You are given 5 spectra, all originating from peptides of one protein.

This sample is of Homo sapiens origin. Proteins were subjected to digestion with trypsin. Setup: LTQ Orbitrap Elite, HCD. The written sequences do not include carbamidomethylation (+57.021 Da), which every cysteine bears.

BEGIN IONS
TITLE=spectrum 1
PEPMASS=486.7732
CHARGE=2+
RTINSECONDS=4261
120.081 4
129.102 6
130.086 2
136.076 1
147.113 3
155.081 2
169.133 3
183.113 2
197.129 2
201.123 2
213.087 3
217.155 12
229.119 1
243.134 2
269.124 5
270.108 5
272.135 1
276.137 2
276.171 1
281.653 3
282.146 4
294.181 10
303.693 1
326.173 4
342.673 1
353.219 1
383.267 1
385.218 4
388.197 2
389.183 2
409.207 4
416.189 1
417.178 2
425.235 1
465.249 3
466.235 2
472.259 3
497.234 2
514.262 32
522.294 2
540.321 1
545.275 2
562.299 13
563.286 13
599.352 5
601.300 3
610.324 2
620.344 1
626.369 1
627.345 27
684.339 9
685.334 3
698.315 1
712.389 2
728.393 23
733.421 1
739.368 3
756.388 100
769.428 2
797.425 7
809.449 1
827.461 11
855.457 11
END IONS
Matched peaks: b(6) (756.388), b(4) (514.262), b(5) (627.345), a(6) (728.393), y(2) (217.155), a(7) (827.461), b(7) (855.457), a(5) (599.352), b(3) (385.218), b(6)-17 (739.368), internal DL-28 (201.123), internal LE (243.134), b(4)-17 (497.234), b(5)-17 (610.324), internal DL (229.119), b(2) (272.135)
Putative peptide: RDLEIEVV (prob. 99%)

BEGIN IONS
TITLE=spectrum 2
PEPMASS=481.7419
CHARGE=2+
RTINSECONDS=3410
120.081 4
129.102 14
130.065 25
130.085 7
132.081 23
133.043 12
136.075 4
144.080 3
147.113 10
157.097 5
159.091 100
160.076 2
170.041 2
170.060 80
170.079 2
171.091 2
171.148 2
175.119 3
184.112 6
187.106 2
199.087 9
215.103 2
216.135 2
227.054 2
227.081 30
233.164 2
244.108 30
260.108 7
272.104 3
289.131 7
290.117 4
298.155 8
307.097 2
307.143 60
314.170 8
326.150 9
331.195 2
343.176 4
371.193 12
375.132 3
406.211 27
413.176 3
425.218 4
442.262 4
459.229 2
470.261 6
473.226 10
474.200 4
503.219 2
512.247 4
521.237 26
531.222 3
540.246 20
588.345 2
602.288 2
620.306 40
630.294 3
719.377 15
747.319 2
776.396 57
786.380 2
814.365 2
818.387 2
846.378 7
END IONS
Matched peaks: W immonium (159.091), y(2) (307.143), y(7) (776.396), y(5) (620.306), b(2) (244.108), y(3) (406.211), y(4) (521.237), y(6) (719.377), y(1)-18 (129.102), C(cam) immonium (133.043), internal GVVD (371.193), precursor-17(2+) (473.226), y(1) (147.113), internal VVD (314.170), y(2)-18 (289.131), internal VC (260.108), y(1)-17 (130.085), internal GV (157.097), b(3) (343.176), y(2)-17 (290.117), internal VDVC (474.200), internal DVC (375.132), internal VD (215.103), internal VD-28 (187.106)
Putative peptide: WGVVDVCK (prob. 99%)

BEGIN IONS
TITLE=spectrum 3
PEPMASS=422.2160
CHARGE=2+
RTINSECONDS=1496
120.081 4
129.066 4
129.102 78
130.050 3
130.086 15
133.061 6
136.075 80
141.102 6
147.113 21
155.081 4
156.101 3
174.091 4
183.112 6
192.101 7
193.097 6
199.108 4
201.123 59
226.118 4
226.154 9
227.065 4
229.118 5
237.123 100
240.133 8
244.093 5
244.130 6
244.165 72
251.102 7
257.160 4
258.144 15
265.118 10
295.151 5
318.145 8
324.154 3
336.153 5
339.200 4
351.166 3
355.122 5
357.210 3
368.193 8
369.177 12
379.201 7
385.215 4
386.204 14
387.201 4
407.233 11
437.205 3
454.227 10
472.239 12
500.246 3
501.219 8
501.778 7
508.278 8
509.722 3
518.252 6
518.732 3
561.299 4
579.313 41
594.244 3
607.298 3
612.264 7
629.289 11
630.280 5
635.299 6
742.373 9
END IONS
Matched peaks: a(2) (237.123), Y immonium (136.075), y(1)-18 (129.102), y(2) (244.165), y(5) (579.313), y(1) (147.113), y(1)-17 (130.086), y(3) (407.233), b(2) (265.118), y(2)-18 (226.154), y(6) (742.373), b(3)-18 (318.145), y(4) (508.278), b(3) (336.153), y(5)-18 (561.299), b(4) (437.205)
Putative peptide: TYATYPK (prob. 99%)

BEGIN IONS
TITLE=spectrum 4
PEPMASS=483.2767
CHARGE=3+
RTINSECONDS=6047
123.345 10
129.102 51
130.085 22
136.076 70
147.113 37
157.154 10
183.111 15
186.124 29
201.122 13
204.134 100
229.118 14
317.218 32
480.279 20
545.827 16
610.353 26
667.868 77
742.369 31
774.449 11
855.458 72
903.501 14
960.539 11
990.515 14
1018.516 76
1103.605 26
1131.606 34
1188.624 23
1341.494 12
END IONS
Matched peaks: y(2) (204.134), y(11)(2+) (667.868), b(7) (855.458), Y immonium (136.076), y(1)-18 (129.102), y(1) (147.113), b(9) (1131.606), y(3) (317.218), b(6) (742.369), y(2)-18 (186.124), a(9) (1103.605), y(10)(2+) (610.353), y(1)-17 (130.085), y(4) (480.279), y(9)(2+) (545.827), b(2) (229.118), a(2) (201.122), y(8)-17 (960.539)
Putative peptide: IDEIRDLLYIGK (prob. 99%)

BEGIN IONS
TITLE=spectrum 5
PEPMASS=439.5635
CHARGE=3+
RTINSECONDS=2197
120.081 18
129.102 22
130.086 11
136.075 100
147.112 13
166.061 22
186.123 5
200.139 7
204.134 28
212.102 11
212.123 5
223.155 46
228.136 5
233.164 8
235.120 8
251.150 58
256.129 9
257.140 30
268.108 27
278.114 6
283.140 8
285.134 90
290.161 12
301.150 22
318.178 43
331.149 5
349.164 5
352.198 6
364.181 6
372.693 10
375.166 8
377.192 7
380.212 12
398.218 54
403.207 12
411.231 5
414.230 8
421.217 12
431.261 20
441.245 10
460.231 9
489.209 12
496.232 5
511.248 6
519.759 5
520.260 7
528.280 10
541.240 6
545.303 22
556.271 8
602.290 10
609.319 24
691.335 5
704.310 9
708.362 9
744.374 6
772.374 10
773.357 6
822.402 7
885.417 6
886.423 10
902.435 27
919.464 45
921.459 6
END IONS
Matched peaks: Y immonium (136.075), internal FH (285.134), b(3) (398.218), y(8) (919.464), y(3) (318.178), internal FH-28 (257.140), y(2) (204.134), y(8)-17 (902.435), b(5) (609.319), y(3)-17 (301.150), y(5) (545.303), y(1)-18 (129.102), y(4) (431.261), F immonium (120.081), y(1) (147.112), internal PNYN (489.209), b(3)-18 (380.212), internal PN (212.102), y(1)-17 (130.086), y(5)-17 (528.280), b(7) (886.423), y(10)(2+) (602.290), b(6) (772.374), y(8)(2+) (460.231), y(6) (708.362), internal HP (235.120), internal PNY (375.166), y(4)-17 (414.230), a(2) (233.164), y(9)-17(2+) (520.260), y(7) (822.402), internal NI-28 (200.139), internal NY (278.114), internal HPN (349.164), y(6)-17 (691.335), internal FHPN (496.232), internal NI (228.136), y(2)-18 (186.123)
Putative peptide: LFHPNYNINGK (prob. 99%)

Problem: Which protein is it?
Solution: Complement factor B (CFB, P00751).

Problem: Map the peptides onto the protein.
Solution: TYATYPK (313-319), IDEIRDLLYIGK (402-413), RDLEIEVV (546-553), LFHPNYNINGK (554-564), WGVVDVCK (719-726).

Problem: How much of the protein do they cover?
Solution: Coverage = 46/764 residues = 6%.